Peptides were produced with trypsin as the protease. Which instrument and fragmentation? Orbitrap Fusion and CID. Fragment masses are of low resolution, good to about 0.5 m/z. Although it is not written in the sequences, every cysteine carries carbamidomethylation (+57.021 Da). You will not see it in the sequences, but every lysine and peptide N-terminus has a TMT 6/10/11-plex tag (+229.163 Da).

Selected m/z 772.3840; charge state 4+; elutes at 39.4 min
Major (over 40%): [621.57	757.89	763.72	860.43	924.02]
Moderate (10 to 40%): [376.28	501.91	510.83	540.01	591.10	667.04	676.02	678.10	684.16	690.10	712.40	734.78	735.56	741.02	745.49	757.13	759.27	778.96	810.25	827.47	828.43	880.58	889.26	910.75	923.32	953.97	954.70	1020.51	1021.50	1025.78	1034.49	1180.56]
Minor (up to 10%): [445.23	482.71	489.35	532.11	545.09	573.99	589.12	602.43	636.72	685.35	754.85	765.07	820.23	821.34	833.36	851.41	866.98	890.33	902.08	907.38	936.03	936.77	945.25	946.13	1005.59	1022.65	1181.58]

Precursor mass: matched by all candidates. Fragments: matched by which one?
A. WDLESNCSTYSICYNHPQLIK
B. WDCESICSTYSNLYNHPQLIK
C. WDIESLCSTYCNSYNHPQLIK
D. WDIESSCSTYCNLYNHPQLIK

Answer: B
A count of matched b and y ions gives 10 for A, 20 for B, 9 for C and 10 for D.

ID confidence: near certain
Labelled peaks: y12++ at 860.43, y8++ at 621.57, y15++ at 1034.49, y9++ at 678.10, b6 at 1020.51, y15+++ at 690.10, y13++ at 910.75, y7++ at 540.01, b13++ at 923.32, y10++ at 734.78, b6 isotope at 1021.50, b11++ at 810.25, y5 at 827.47, y4-H2O at 712.40, y1 at 376.28, b7 at 1180.56, b5-H2O at 889.26, y14++ at 953.97, b5 at 907.38, y2 at 489.35, b12++ at 866.98, b5-H2O isotope at 890.33, b4 at 820.23, y3 at 602.43, b7 isotope at 1181.58